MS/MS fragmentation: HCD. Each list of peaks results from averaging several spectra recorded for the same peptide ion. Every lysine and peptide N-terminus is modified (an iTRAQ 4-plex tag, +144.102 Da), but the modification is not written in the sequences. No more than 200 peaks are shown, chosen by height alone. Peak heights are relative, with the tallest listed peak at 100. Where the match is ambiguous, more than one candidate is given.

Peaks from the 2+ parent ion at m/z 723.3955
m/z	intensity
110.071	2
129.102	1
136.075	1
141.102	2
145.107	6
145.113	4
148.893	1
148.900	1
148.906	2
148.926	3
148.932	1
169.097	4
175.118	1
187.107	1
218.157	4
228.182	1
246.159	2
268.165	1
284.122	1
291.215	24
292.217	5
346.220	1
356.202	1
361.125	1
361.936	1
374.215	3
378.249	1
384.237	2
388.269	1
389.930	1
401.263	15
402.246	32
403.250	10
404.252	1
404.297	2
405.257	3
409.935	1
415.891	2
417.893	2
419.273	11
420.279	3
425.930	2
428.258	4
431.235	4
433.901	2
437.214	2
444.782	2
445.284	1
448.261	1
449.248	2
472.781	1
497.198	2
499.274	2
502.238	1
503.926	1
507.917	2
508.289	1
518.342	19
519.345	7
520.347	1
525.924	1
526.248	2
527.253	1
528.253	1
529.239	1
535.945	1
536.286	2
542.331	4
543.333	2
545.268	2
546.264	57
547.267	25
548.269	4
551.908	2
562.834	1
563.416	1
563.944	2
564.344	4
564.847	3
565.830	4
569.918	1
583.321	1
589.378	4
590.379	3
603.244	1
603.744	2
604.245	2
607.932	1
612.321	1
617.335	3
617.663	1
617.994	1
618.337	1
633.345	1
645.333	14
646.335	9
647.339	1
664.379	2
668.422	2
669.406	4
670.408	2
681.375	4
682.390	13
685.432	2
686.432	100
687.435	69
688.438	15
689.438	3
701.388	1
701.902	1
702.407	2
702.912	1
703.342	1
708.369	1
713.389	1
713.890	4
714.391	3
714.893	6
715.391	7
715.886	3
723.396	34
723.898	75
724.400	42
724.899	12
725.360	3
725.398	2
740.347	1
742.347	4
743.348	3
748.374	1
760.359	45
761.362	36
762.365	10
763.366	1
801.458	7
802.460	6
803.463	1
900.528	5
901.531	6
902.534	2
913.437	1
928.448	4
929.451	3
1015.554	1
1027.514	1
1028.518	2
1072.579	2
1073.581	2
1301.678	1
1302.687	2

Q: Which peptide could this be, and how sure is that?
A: TQGDVDPAVQK, 99%

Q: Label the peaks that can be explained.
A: 141.102: int PA-CO, 145.107: intact tag, 169.097: int PA, 246.159: b1, 268.165: int PAV, 284.122: int DPA, 291.215: y1, 292.217: y1 13C, 346.220: a2, 356.202: b2-H2O, 374.215: b2, 401.263: y2-H2O, 402.246: y2-NH3, 403.250: y2-NH3 13C, 404.252: y2-NH3 13C2, 419.273: y2, 420.279: y2 13C, 431.235: b3, 499.274: y8-H2O^2, 518.342: y3, 519.345: y3 13C, 520.347: y3 13C2, 528.253: b4-H2O, 529.239: b4-NH3, 546.264: b4, 547.267: b4 13C, 548.269: b4 13C2, 589.378: y4, 590.379: y4 13C, 617.335: a5, 618.337: a5 13C, 645.333: b5, 646.335: b5 13C, 647.339: b5 13C2, 669.406: y5-NH3, 670.408: y5-NH3 13C, 686.432: y5, 687.435: y5 13C, 688.438: y5 13C2, 689.438: y5 13C3, 723.396: parent^2, 742.347: b6-H2O, 743.348: b6-H2O 13C, 760.359: b6, 761.362: b6 13C, 762.365: b6 13C2, 763.366: b6 13C3, 801.458: y6, 802.460: y6 13C, 803.463: y6 13C2, 900.528: y7, 928.448: b8, 929.451: b8 13C, 1015.554: y8, 1027.514: b9, 1072.579: y9, 1073.581: y9 13C

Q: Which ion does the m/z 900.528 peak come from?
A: m/z 900.528 is due to y7, that is, the last 7 residues (VDPAVQK), charge 1+.

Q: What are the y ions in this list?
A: y1, y2, y3, y4, y5, y6, y7, y8 and y9.